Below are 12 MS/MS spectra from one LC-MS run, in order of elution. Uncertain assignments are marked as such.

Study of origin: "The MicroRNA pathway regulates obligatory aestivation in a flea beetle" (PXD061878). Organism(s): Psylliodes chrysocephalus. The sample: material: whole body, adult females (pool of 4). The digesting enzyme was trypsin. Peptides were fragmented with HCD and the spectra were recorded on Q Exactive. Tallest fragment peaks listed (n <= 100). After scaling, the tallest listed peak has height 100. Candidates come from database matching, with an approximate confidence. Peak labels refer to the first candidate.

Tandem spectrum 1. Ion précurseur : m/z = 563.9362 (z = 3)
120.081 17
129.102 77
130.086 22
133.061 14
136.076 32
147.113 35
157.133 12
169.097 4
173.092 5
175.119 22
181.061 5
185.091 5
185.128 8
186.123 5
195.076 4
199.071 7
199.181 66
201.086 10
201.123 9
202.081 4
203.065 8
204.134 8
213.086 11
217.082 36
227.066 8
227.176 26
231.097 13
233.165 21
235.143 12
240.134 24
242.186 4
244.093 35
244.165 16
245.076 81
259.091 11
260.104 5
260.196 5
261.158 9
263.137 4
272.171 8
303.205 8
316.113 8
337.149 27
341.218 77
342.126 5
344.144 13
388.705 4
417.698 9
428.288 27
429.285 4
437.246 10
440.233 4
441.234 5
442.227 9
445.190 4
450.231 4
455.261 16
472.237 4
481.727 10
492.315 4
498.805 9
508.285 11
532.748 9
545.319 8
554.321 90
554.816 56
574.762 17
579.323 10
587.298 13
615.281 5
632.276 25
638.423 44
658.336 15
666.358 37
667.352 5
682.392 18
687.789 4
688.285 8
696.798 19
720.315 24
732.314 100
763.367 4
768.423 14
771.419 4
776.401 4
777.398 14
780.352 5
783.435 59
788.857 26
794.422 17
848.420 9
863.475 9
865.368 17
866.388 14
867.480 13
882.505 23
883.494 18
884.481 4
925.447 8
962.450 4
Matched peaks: 732.314 is y13++, 199.181 is a2, 227.176 is b2, 788.857 is y14++, 632.276 is y11++, 720.315 is y6, 175.119 is y1, 696.798 is y12++, 574.762 is y10++, 344.144 is int(DEV), 481.727 is y8++, 848.420 is y7, 316.113 is int(AED), 688.285 is y12-NH3++, 615.281 is y5-H2O, 780.352 is y14-NH3++, 962.450 is y8, 687.789 is y12-H2O++
ID: LLAEDADNKSDEVS(fo)R [low, 50%]; LLAEDADNKS(fo)DEVSR [very low, 35%]
Localization is not certain.
Protein match: Tropomyosin (PSYICH_LOCUS13360, A0A9P0GJV2)

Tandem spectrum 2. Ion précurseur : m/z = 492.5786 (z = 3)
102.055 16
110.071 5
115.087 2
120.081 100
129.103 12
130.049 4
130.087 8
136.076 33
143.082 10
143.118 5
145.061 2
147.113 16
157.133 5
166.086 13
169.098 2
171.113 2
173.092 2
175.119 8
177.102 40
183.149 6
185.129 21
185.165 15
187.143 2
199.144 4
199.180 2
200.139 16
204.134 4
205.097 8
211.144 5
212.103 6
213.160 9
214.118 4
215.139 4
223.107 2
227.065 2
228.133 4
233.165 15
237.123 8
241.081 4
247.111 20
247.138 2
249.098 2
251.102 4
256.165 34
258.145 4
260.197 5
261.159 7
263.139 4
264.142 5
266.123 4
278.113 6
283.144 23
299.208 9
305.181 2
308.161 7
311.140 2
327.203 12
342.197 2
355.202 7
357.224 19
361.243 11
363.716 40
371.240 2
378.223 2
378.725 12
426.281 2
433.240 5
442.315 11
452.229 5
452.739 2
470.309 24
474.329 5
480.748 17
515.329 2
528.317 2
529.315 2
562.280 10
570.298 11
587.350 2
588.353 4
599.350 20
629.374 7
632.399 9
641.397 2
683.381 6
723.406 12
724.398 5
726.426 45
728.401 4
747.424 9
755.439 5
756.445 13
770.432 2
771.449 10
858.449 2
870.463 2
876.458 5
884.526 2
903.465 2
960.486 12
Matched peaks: 120.081 is immonium F, 177.102 is a2, 136.076 is immonium Y, 480.748 is y9++, 147.113 is y1, 960.486 is y9, 129.103 is y1-H2O, 570.298 is y5, 562.280 is y10++, 205.097 is b2, 130.087 is y1-NH3, 278.113 is int(YGG), 683.381 is y6, 110.071 is immonium H, 433.240 is y4, 204.134 is y2, 305.181 is y3, 342.197 is y6++, 903.465 is y8
ID: GFFYGGYLHQTGK as its M+1 isotope [high, 99%]
Chemical formula: C71H95N17O18 | Backbone bonds with an ion: 10 of 12 | Protein match: Prolyl endopeptidase (PSYICH_LOCUS4274, A0A9P0CJ77)

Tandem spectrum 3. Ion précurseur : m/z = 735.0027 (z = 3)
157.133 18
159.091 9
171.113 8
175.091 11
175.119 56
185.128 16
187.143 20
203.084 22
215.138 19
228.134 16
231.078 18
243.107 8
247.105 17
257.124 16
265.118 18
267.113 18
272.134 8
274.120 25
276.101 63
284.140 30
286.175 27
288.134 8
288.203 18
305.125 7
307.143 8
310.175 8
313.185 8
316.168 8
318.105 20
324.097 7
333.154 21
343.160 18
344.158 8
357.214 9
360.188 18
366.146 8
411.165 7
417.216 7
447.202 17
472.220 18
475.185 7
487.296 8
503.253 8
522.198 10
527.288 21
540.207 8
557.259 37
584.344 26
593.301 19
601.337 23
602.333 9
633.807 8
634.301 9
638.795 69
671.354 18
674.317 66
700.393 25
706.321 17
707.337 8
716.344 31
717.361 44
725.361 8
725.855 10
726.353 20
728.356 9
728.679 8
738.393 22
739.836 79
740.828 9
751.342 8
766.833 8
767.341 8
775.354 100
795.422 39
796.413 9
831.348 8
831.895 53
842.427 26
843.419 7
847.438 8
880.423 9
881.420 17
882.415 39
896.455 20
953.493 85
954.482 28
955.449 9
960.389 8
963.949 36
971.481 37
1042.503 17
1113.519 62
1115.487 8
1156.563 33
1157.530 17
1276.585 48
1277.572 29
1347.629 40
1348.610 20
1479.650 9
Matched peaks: 775.354 is y14++, 953.493 is y9, 739.836 is y13++, 638.795 is y11++, 674.317 is y12++, 276.101 is b3, 1113.519 is y10, 175.119 is y1, 831.895 is y15++, 1276.585 is y11, 1347.629 is y12, 795.422 is y7, 882.415 is y16++, 557.259 is y10++, 963.949 is y17++, 286.175 is int(TLA), 274.120 is int(AMA), 601.337 is y5, 203.084 is int(AM), 738.393 is y6, 896.455 is y8, 187.143 is int(TL-CO), 215.138 is int(TL), 157.133 is int(LA-CO), 288.203 is y2, 265.118 is int(YT), 706.321 is b7-H2O, 247.105 is int(YT-H2O), 185.128 is int(LA), 175.091 is int(AM-CO), 522.198 is b5-H2O, 955.449 is y17-NH3++, 366.146 is int(MAY), 540.207 is b5, 316.168 is int(LAM), 767.341 is y14-NH3++ M+1, 487.296 is y4, 313.185 is int(QAI), 243.107 is int(NQ), 766.833 is y14-NH3++, 417.216 is int(TLAM)
ID: SGMYTLAMAYC(cam)GTGHNQAIR as its M+1 isotope [high, 99%]
Chemical formula: C92H144N28O29S3 | Backbone bonds with an ion: 16 of 19 | Protein match: 26S proteasome non-ATPase regulatory subunit 1 (PSYICH_LOCUS12569, A0A9P0D726)

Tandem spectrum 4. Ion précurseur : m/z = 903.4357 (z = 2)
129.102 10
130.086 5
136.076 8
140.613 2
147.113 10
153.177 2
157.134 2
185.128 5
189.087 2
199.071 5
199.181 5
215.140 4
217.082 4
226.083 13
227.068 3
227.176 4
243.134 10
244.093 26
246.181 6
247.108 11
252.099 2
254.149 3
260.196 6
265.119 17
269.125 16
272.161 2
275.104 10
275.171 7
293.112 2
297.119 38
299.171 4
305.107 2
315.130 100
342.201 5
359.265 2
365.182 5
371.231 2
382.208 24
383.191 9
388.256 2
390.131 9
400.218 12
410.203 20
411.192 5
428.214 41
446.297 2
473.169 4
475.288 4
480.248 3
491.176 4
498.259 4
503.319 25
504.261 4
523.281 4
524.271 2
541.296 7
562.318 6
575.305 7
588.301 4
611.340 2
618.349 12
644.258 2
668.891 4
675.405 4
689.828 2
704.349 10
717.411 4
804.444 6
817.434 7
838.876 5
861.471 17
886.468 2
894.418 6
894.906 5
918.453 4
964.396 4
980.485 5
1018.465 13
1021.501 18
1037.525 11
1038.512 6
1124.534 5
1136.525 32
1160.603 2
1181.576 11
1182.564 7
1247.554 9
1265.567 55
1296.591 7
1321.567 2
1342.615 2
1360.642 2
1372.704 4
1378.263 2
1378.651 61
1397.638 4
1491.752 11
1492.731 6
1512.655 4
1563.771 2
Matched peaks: 315.130 is b3, 1378.651 is y13, 1265.567 is y12, 428.214 is b4, 297.119 is b3-H2O, 1136.525 is y11, 244.093 is b2, 503.319 is y5, 410.203 is b4-H2O, 1021.501 is y10, 861.471 is y9, 226.083 is b2-H2O, 618.349 is y6, 400.218 is a4, 243.134 is int(IE), 147.113 is y1, 129.102 is y1-H2O, 1247.554 is y12-H2O, 541.296 is b5, 246.181 is y2, 804.444 is y8, 199.181 is int(II-CO), 185.128 is int(AI), 130.086 is y1-NH3, 215.140 is int(IE-CO), 717.411 is y7, 523.281 is b5-H2O, 299.171 is int(NAI), 227.176 is int(II), 227.068 is b2-NH3, 689.828 is y13++, 359.265 is y3, 524.271 is b5-NH3, 1360.642 is y13-H2O, 446.297 is y4, 157.134 is int(AI-CO)
ID: ENAIIEDC(cam)GSVDGSIVK [high, 99%]
Chemical formula: C74H124N20O30S | Backbone bonds with an ion: 15 of 16 | Protein match: MD-2-related lipid-recognition domain-containing protein (PSYICH_LOCUS3732, A0A9P0G5H9)

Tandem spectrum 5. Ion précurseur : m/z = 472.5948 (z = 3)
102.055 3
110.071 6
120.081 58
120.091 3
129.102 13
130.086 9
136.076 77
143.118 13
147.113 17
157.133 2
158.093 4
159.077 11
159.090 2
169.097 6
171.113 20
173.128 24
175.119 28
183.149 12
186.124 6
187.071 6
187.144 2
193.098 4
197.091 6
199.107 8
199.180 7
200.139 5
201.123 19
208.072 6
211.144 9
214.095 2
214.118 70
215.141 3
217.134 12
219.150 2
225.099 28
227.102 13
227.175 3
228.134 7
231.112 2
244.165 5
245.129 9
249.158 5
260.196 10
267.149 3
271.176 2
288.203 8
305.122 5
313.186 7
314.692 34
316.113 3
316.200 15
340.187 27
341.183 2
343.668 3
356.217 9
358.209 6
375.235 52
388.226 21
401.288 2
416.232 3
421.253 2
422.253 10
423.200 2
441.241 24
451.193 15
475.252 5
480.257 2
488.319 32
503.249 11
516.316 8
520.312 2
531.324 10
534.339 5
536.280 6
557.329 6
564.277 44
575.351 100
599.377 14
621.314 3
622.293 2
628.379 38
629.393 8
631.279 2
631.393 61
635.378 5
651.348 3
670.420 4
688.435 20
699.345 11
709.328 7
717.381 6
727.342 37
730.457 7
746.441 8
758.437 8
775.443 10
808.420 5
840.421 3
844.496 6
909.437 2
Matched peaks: 575.351 is y5, 136.076 is immonium Y, 375.235 is y3, 564.277 is b5, 727.342 is b6, 488.319 is y4, 175.119 is y1, 225.099 is b2, 340.187 is int(PEL), 688.435 is y6, 451.193 is b4, 699.345 is a6, 503.249 is int(PELY), 288.203 is y2, 709.328 is b6-H2O, 536.280 is a5, 358.209 is y3-NH3, 110.071 is immonium H, 670.420 is y6-H2O, 158.093 is y1-NH3, 102.055 is immonium E, 840.421 is b7, 271.176 is y2-NH3, 423.200 is a4, 909.437 is b8-H2O
ID: SHPELYLSLSLR as its M+1 isotope [high, 99%]
Chemical formula: C64H103N17O19 | Backbone bonds with an ion: 9 of 11 | Protein match: DUF3668 domain-containing protein (PSYICH_LOCUS2046, A0A9P0G7S9)

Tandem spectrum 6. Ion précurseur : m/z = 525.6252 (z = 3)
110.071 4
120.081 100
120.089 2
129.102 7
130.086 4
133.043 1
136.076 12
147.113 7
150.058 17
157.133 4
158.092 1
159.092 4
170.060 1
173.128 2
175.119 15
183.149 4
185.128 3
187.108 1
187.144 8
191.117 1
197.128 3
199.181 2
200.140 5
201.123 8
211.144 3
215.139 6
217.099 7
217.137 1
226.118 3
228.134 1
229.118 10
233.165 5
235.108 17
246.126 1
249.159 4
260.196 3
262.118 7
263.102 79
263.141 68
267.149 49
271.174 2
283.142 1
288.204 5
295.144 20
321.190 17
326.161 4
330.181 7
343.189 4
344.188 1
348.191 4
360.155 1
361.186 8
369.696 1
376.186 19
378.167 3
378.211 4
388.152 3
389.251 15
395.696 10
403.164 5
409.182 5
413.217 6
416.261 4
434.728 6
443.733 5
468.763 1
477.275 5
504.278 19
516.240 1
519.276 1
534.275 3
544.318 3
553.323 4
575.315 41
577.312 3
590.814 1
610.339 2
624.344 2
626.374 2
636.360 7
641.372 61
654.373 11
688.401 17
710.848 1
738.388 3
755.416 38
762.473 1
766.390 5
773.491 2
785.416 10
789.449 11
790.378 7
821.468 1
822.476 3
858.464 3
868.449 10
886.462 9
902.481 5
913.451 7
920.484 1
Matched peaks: 575.315 is y5, 504.278 is y4, 688.401 is y6, 175.119 is y1, 389.251 is y3, 654.373 is b5, 789.449 is y7, 868.449 is b7-H2O, 785.416 is b6, 886.462 is b7, 636.360 is b5-H2O, 434.728 is b7-H2O++, 902.481 is y8-H2O, 288.204 is y2, 443.733 is b7++, 343.189 is b2, 553.323 is b4, 159.092 is immonium W, 326.161 is b2-NH3, 858.464 is a7, 626.374 is a5, 271.174 is y2-NH3, 158.092 is y1-NH3, 920.484 is y8
ID: WRPLTMTLADTLR as its M+1 isotope [high, 99%]
Chemical formula: C70H116N20O19S | Backbone bonds with an ion: 10 of 12 | Protein match: Ubiquitin carboxyl-terminal hydrolase (PSYICH_LOCUS9412, A0A9P0CU57)

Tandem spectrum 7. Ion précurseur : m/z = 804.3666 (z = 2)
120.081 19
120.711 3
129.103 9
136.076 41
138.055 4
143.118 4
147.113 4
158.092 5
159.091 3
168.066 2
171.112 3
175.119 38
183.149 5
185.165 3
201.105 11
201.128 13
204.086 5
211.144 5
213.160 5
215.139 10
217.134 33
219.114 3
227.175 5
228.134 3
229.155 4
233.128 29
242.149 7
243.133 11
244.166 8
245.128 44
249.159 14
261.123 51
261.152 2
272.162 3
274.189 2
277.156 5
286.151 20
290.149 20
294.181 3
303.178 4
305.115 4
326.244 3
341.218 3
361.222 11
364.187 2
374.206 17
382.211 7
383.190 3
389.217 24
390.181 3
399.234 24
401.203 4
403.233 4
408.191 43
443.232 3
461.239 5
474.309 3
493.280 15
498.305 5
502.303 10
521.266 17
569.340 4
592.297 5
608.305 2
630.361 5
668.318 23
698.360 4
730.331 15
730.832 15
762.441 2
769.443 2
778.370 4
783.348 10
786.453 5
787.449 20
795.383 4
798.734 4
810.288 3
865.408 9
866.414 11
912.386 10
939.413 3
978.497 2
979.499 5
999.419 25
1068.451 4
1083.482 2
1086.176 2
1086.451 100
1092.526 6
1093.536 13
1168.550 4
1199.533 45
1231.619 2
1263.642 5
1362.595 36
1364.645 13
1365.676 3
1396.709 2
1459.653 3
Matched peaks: 1086.451 is y9, 261.123 is int(PY), 1199.533 is y10, 245.128 is b2, 408.191 is b3, 136.076 is immonium Y, 175.119 is y1, 1362.595 is y11, 217.134 is a2, 233.128 is int(PY-CO), 999.419 is y8, 668.318 is y5, 120.081 is immonium F, 374.206 is int(PYI), 730.832 is y12++ M+1, 730.331 is y12++, 249.159 is int(YI-CO), 361.222 is y3, 783.348 is y6, 912.386 is y7, 461.239 is int(PYIS), 158.092 is y1-NH3, 277.156 is int(YI), 390.181 is b3-H2O, 1459.653 is y12, 939.413 is b8, 608.305 is b5, 274.189 is y2, 364.187 is int(YIS)
ID: FPYISSEDFC(cam)SVR as its M+1 isotope [high, 99%]
Chemical formula: C72H103N17O23S | Backbone bonds with an ion: 11 of 12 | Protein match: 4-coumarate--CoA ligase (PSYICH_LOCUS8613, A0A9P0GCQ5)

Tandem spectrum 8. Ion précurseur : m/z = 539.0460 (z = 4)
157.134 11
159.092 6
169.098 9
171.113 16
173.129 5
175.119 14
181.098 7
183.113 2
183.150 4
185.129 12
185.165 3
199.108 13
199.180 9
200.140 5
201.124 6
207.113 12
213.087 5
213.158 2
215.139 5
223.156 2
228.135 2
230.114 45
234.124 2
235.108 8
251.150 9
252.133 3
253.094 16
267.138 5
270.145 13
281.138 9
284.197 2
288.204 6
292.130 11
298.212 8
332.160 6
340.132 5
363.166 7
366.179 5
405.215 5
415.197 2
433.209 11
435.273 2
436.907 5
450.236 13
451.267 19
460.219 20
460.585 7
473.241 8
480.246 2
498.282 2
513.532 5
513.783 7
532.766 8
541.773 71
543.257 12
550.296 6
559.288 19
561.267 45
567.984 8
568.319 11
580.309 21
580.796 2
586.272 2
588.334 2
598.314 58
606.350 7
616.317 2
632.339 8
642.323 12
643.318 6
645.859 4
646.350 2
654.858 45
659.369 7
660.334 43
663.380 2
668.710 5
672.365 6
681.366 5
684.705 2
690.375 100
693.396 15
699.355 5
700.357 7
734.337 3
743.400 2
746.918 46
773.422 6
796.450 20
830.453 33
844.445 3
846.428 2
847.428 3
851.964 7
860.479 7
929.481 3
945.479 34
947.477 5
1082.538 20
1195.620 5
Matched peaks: 690.375 is y11++, 541.773 is y8++, 598.314 is y9++, 746.918 is y12++, 561.267 is b5, 654.858 is y10++, 660.334 is b6, 945.479 is y7, 830.453 is y6, 580.309 is y4, 1082.538 is y8, 796.450 is y13++, 460.219 is int(PAYQ), 559.288 is int(PAYQV), 451.267 is y3, 171.113 is a2, 253.094 is int(HD), 693.396 is y5, 175.119 is y1, 270.145 is b3, 199.108 is b2, 207.113 is int(AY-CO), 185.129 is int(LA), 543.257 is b5-H2O, 642.323 is b6-H2O, 292.130 is int(YQ), 433.209 is b4, 157.134 is int(LA-CO), 251.150 is int(LH), 169.098 is int(PA), 532.766 is y8-H2O++, 632.339 is a6, 298.212 is int(LAL), 235.108 is int(AY), 473.241 is y7++, 860.479 is y14++, 363.166 is int(AYQ), 181.098 is b2-H2O, 513.783 is y17++++ M+1, 460.585 is y11+++, 851.964 is y14-NH3++, 332.160 is int(PAY), 288.204 is y2, 773.422 is b7, 513.532 is y17++++, 681.366 is y11-H2O++, 436.907 is y10+++, 366.179 is int(LHD), 405.215 is a4, 1195.620 is y9, 200.140 is int(QV-CO), 252.133 is b3-H2O, 185.165 is int(VL-CO), 498.282 is y12+++, 646.350 is y10-NH3++, 435.273 is int(ALLH), 228.135 is int(QV), 223.156 is int(LH-CO), 415.197 is b4-H2O, 213.158 is int(VL), 284.197 is int(VLA)
ID: TPAYQVLALLHDHLEYIR as its M+1 isotope [high, 99%]
Chemical formula: C100H154N26O27 | Backbone bonds with an ion: 17 of 17 | Protein match: Vitellogenin domain-containing protein (PSYICH_LOCUS9674, A0A9P0D1N7)

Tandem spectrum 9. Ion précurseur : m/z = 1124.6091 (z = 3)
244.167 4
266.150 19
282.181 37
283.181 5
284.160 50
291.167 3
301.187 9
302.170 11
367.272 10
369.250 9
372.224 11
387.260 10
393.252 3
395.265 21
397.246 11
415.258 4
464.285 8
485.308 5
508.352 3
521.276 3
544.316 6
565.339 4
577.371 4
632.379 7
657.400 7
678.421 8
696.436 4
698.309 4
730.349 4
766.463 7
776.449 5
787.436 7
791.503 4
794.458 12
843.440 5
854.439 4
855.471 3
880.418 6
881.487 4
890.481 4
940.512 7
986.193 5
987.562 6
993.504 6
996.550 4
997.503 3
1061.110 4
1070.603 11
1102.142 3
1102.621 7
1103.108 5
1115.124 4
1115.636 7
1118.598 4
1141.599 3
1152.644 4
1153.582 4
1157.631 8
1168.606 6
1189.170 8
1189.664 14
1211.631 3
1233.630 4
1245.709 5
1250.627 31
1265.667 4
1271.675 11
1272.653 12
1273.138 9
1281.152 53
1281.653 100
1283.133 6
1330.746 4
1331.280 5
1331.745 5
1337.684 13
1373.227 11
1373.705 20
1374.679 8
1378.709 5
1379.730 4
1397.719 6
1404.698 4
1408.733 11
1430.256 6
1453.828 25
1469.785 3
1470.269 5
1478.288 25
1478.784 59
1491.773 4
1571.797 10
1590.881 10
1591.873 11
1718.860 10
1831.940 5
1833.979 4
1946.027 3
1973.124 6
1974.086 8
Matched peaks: 1281.653 is y23++ M+1, 1478.784 is y27++ M+1, 1281.152 is y23++, 284.160 is b3-H2O, 282.181 is int(PIA), 1478.288 is y27++, 395.265 is int(LPIA), 1337.684 is y24++, 1272.653 is y23-NH3++, 1373.227 is y25++, 397.246 is b4-H2O, 372.224 is y4, 1070.603 is y10, 1408.733 is y13, 302.170 is b3, 1271.675 is y12, 1571.797 is y14, 387.260 is a4, 1718.860 is y15, 301.187 is y3, 678.421 is b7-H2O, 1157.631 is y11, 632.379 is y6, 1831.940 is y16, 485.308 is y5, 696.436 is b7, 791.503 is b8-H2O, 415.258 is b4, 244.167 is y2, 1141.599 is b21-H2O++, 1469.785 is y27-NH3++
ID: LTSLPIALPEMTSALLFYHNSPNQVFIAGPK as its M+2 isotope [high, 99%]
Chemical formula: C157H245N37O43S | Backbone bonds with an ion: 17 of 30 | Protein match: Spermatogenesis-associated protein 20-like TRX domain-containing protein (PSYICH_LOCUS1759, A0A9P0CKQ5)

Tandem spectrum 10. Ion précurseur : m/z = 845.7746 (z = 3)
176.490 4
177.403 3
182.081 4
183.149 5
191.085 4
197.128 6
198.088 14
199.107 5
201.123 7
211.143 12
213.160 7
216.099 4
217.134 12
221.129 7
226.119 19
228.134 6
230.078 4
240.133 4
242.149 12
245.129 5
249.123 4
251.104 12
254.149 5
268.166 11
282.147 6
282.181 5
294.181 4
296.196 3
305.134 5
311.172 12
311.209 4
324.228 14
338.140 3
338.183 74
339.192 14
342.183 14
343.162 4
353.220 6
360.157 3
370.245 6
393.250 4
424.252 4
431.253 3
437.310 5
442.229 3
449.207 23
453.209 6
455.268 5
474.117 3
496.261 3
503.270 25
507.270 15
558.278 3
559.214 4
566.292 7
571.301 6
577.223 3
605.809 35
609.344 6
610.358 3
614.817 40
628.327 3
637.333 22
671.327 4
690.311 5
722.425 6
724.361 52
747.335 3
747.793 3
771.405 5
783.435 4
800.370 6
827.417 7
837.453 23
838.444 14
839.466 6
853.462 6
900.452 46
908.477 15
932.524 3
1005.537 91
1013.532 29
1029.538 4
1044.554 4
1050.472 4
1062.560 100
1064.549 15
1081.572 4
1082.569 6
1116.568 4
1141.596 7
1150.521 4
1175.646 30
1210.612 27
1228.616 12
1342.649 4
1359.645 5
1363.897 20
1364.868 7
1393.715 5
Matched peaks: 1062.560 is y10, 1005.537 is y9, 338.183 is y2, 724.361 is y6, 900.452 is b8, 1175.646 is y11, 1013.532 is b9, 1210.612 is b11-H2O, 503.270 is y9++, 837.453 is y7, 637.333 is y5, 226.119 is int(GPA), 908.477 is y8, 198.088 is int(QS-H2O), 324.228 is b3, 1228.616 is b11, 211.143 is b2, 217.134 is int(ML-CO), 242.149 is int(IQ), 268.166 is int(LGP), 566.292 is y4, 201.123 is int(IS), 1141.596 is b10, 453.209 is y3, 183.149 is a2, 245.129 is int(ML), 1393.715 is y13, 771.405 is b7, 437.310 is b4, 1359.645 is b12, 282.181 is int(PAL), 1044.554 is y10-H2O, 1342.649 is b12-NH3, 216.099 is int(QS)
ID: LPIISSC(cam)EIQSMLGPALSALDYR as its M+1 isotope [high, 98%]
Chemical formula: C111H184N28O35S2 | Backbone bonds with an ion: 18 of 22 | Protein match: Uncharacterized protein (PSYICH_LOCUS10013, A0A9P0D0W5)

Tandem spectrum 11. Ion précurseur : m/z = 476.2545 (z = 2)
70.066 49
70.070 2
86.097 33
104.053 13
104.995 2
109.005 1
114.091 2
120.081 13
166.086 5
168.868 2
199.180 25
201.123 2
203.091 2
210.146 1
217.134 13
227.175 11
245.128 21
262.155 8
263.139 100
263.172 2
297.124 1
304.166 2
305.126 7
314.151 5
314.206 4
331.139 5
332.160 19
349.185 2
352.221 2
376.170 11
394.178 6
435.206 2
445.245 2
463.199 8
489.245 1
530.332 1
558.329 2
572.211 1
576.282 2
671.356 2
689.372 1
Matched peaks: 263.139 is y2, 70.066 is immonium P, 86.097 is immonium L/I, 199.180 is a2, 245.128 is y2-H2O, 332.160 is int(SPF), 120.081 is immonium F, 104.053 is immonium M, 376.170 is y3-H2O, 227.175 is b2, 463.199 is int(SPFM), 394.178 is y3, 166.086 is y1, 314.151 is int(SPF-H2O), 314.206 is b3, 558.329 is b5, 671.356 is b6-H2O, 445.245 is int(LSPF), 201.123 is int(LS), 530.332 is a5, 689.372 is b6
ID: LLSPFMPF [high, 98%]
Chemical formula: C48H70N8O10S | Backbone bonds with an ion: 5 of 7 | Protein match: Valine--tRNA ligase (PSYICH_LOCUS2540, A0A9P0G7Q9)

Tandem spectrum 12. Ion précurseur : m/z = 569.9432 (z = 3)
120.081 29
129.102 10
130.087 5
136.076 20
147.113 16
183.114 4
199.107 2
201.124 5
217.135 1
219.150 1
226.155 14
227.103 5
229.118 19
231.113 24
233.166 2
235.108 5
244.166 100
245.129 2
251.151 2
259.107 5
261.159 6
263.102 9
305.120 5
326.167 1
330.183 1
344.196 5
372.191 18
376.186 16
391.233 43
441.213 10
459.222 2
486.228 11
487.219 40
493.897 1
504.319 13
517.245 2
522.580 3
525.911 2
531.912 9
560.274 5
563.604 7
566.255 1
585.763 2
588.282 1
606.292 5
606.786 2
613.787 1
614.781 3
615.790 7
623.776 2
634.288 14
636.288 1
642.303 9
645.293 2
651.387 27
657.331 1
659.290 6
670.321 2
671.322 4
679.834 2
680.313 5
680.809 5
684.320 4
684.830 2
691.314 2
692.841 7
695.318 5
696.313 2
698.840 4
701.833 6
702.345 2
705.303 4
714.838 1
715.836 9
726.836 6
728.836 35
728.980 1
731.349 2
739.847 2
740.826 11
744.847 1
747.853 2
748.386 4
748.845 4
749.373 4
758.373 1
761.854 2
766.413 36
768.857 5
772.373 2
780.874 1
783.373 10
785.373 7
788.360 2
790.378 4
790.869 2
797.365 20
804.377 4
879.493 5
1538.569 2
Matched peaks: no ion series assigned
ID: no confident match